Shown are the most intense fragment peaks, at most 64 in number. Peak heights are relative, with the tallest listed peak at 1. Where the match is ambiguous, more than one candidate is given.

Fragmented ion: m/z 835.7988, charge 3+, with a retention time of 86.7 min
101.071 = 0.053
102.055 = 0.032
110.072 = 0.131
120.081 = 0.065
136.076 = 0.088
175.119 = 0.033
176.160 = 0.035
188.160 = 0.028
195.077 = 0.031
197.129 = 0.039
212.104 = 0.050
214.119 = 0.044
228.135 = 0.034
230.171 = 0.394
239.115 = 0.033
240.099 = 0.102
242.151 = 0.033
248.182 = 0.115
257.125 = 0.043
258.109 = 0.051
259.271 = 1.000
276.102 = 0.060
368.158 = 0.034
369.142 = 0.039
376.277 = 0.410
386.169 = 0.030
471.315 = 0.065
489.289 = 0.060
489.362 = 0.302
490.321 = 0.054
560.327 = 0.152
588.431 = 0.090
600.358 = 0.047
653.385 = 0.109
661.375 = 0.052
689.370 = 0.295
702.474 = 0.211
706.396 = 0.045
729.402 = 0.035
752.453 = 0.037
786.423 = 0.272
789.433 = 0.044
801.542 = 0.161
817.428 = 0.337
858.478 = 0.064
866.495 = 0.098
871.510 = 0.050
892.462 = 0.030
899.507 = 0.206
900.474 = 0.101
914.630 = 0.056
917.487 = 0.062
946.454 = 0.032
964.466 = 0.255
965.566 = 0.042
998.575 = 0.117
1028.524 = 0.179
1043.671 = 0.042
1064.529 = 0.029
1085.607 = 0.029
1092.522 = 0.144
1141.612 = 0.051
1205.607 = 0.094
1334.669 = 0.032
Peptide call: [TMT6plex]-TGTAEQM[Oxidation]QIQQEIVNVLK[TMT6plex] via the M+1 peak [90%]
Modified residues: a TMT 6/10/11-plex tag on the N-terminus, oxidation on M7 and a TMT 6/10/11-plex tag on K18; Chemical formula: C102[13C]8H188N26[15N]2O35S; Stretches of unproven order: T1-T3
Assignments:
101.071 = 0.053 <Imm-Q>
102.055 = 0.032 <Imm-E>
110.072 = 0.131 <unknown>
120.081 = 0.065 <unknown>
136.076 = 0.088 <unknown>
175.119 = 0.033 <unknown>
176.160 = 0.035 <unknown>
188.160 = 0.028 <unknown>
195.077 = 0.031 <unknown>
197.129 = 0.039 <unknown>
212.104 = 0.050 <unknown>
214.119 = 0.044 <internal VN>
228.135 = 0.034 <unknown>
230.171 = 0.394 <whole tag>
239.115 = 0.033 <unknown>
240.099 = 0.102 <internal EQ-18>
242.151 = 0.033 <internal QI>
248.182 = 0.115 <unknown>
257.125 = 0.043 <internal QQ>
258.109 = 0.051 <internal EQ>
259.271 = 1.000 <unknown>
276.102 = 0.060 <internal QM[Oxidation]>
368.158 = 0.034 <internal QQE-18>
369.142 = 0.039 <unknown>
376.277 = 0.410 <y1>
386.169 = 0.030 <internal QQE>
471.315 = 0.065 <unknown>
489.289 = 0.060 <b3>
489.362 = 0.302 <y2>
490.321 = 0.054 <unknown>
560.327 = 0.152 <b4>
588.431 = 0.090 <y3>
600.358 = 0.047 <unknown>
653.385 = 0.109 <unknown>
661.375 = 0.052 <a5>
689.370 = 0.295 <b5>
702.474 = 0.211 <y4>
706.396 = 0.045 <unknown>
729.402 = 0.035 <unknown>
752.453 = 0.037 <unknown>
786.423 = 0.272 <unknown>
789.433 = 0.044 <a6>
801.542 = 0.161 <y5>
817.428 = 0.337 <b6>
858.478 = 0.064 <unknown>
866.495 = 0.098 <unknown>
871.510 = 0.050 <unknown>
892.462 = 0.030 <unknown>
899.507 = 0.206 <y13-18(2+)>
900.474 = 0.101 <unknown>
914.630 = 0.056 <y6>
917.487 = 0.062 <unknown>
946.454 = 0.032 <b7-18>
964.466 = 0.255 <b7>
965.566 = 0.042 <unknown>
998.575 = 0.117 <unknown>
1028.524 = 0.179 <b8-64>
1043.671 = 0.042 <y7>
1064.529 = 0.029 <a8>
1085.607 = 0.029 <unknown>
1092.522 = 0.144 <b8>
1141.612 = 0.051 <b9-64>
1205.607 = 0.094 <b9>
1334.669 = 0.032 <unknown>

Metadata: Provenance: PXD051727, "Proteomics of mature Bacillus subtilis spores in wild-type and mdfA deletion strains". Derived from Bacillus subtilis PY79. Conditions of this sample: strain: PY79; material: mature spores; extract: high pH reversed-phase peptide fraction; fraction: 4. Digestion protease: trypsin. Analysis was carried out on Orbitrap Fusion.